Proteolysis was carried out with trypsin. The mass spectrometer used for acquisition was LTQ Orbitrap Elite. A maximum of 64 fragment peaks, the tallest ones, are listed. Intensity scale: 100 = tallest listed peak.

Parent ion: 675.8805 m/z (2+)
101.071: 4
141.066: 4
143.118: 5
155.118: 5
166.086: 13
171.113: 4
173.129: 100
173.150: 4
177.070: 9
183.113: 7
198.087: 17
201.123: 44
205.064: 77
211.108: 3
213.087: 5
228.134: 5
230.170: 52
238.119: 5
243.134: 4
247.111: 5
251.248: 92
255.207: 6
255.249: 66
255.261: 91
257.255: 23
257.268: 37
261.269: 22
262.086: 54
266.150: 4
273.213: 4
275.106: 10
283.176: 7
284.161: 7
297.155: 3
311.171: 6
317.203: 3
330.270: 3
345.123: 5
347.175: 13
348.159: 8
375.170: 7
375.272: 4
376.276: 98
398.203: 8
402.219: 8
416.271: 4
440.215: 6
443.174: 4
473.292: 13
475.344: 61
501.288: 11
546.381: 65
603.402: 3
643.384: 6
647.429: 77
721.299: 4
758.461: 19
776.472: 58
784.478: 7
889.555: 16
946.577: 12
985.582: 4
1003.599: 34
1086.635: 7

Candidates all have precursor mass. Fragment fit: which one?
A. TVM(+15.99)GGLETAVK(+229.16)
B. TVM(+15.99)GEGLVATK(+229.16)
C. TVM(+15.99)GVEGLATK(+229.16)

A

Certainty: 0.99
Interpreted peaks: 376.276 = y1, 475.344 = y2, 546.381 = y3, 647.429 = y4, 776.472 = y5, 889.555 = y6, 946.577 = y7, 1003.599 = y8, 201.123 = b2, 348.159 = b3, 758.461 = y5-H2O, 985.582 = y8-H2O, 1086.635 = y9-CH4SO, 183.113 = b2-H2O, 284.161 = b3-CH4SO, 398.203 = b5-CH4SO, 173.129 = a2, 143.118 = int GL-CO, 171.113 = int GL, 177.070 = int M(+15.99)G-CO, 205.064 = int M(+15.99)G, 228.134 = int GGL, 243.134 = int LE, 247.111 = int VM(+15.99), 262.086 = int M(+15.99)GG, 375.170 = int M(+15.99)GGL, 230.170 = tag ion